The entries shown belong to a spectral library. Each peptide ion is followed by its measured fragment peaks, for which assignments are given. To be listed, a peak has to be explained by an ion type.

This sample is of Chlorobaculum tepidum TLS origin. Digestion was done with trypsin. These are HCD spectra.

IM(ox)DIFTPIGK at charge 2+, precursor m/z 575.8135
    197.128, 31 (b2-CH4SO+)
    201.123, 14 (internal DI-CO)
    204.134, 45 (y2+)
    229.118, 22 (internal DI)
    249.123, 14 (internal FT)
    261.127, 17 (b2+)
    263.069, 25 (internal M(ox)D)
    376.154, 60 (b3+)
    414.271, 100 (y4+)
    515.320, 28 (y5+)
    543.814, 21 (p-CH4SO++)
    662.388, 43 (y6+)
    890.497, 65 (y8+)
    1037.536, 22 (y9+)
Confidence in the match: near certain, 99%

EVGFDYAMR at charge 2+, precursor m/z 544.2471
    201.123, 93 (a2+)
    211.108, 18 (b2-H2O+)
    229.118, 11 (b2+)
    268.129, 6 (b3-H2O+)
    306.159, 11 (y2+)
    320.124, 13 (internal GFD)
    360.170, 5 (y3-NH3+)
    377.197, 21 (y3+)
    540.260, 69 (y4+)
    637.275, 5 (y5-H2O+)
    655.287, 85 (y5+)
    802.356, 15 (y6+)
    859.376, 100 (y7+)
Confidence in the match: near certain, 99%

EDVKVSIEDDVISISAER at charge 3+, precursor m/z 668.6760
    201.123, 10 (internal SI)
    227.066, 4 (b2-H2O+)
    231.060, 4 (internal DD)
    245.076, 8 (b2+)
    287.135, 4 (y2-NH3+)
    342.093, 4 (internal EDD-H2O)
    344.145, 3 (b3+)
    360.103, 5 (internal EDD)
    375.199, 9 (y3+)
    445.202, 4 (y4-NH3+)
    454.229, 4 (b4-H2O+)
    462.230, 37 (y4+)
    472.242, 3 (b4+)
    553.299, 10 (b5-H2O+)
    571.308, 12 (b5+)
    575.314, 31 (y5+)
    640.329, 8 (b6-H2O+)
    644.338, 3 (y6-H2O+)
    662.347, 100 (y6+)
    753.414, 13 (b7-H2O+)
    757.422, 4 (y7-H2O+)
    771.427, 4 (b7+)
    775.430, 63 (y7+)
    871.471, 3 (y16-H2O++)
    874.504, 4 (y8+)
    882.458, 3 (b8-H2O+)
    1112.508, 10 (b10-H2O+)
    1130.520, 40 (b10+)
    1211.583, 4 (b11-H2O+)
    1229.590, 8 (b11+)
Confidence in the match: near certain, 99%

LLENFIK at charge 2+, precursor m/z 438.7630
    199.181, 100 (a2+)
    215.139, 6 (internal LE-CO)
    226.083, 14 (internal EN-H2O)
    227.175, 18 (b2+)
    234.124, 13 (internal NF-CO)
    242.186, 3 (y2-H2O+)
    243.134, 10 (internal LE)
    244.093, 49 (internal EN)
    260.197, 37 (y2+)
    261.160, 4 (y4++)
    262.119, 15 (internal NF)
    356.220, 2 (b3+)
    357.177, 26 (internal LEN)
    373.151, 26 (internal ENF-H2O)
    375.203, 7 (internal NFI)
    391.162, 57 (internal ENF)
    407.266, 17 (y3+)
    504.245, 20 (internal LENF)
    504.283, 3 (y4-NH3+)
    521.309, 29 (y4+)
    589.333, 5 (a5+)
    617.329, 4 (b5+)
    632.341, 17 (y5-H2O+)
    633.331, 5 (y5-NH3+)
    650.351, 88 (y5+)
    745.426, 4 (y6-H2O+)
    746.413, 3 (y6-NH3+)
    763.434, 64 (y6+)
Confidence in the match: near certain, 99%